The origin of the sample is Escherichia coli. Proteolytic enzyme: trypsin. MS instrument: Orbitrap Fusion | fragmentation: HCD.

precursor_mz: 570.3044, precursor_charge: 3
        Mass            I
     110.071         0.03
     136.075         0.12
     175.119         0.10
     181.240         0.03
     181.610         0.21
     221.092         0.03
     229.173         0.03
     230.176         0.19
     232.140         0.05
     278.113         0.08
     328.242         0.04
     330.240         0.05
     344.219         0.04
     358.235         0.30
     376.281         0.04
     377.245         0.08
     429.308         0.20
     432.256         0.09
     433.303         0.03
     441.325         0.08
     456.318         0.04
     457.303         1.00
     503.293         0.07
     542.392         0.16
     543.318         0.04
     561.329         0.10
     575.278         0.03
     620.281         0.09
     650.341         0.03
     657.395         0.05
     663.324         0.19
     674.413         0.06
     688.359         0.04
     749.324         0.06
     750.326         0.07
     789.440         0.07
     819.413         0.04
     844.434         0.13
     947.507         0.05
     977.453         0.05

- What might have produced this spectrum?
  - (tmt)-FPSIDTGVC(cam)AASVR | 99%

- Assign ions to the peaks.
  y1 +R 175.119
y4 +ASV 432.256
y5 +A 503.293
y6 +C(cam) 663.324
y8 +GV 819.413
b1 +(tmt)-F 377.245
b3 +PS 561.329
b4 +I 674.413
b5 +D 789.440
b7 +TG 947.507
b3-H2O 543.318

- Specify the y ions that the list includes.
  y1, y4, y5, y6 and y8.

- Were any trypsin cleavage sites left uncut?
  None present.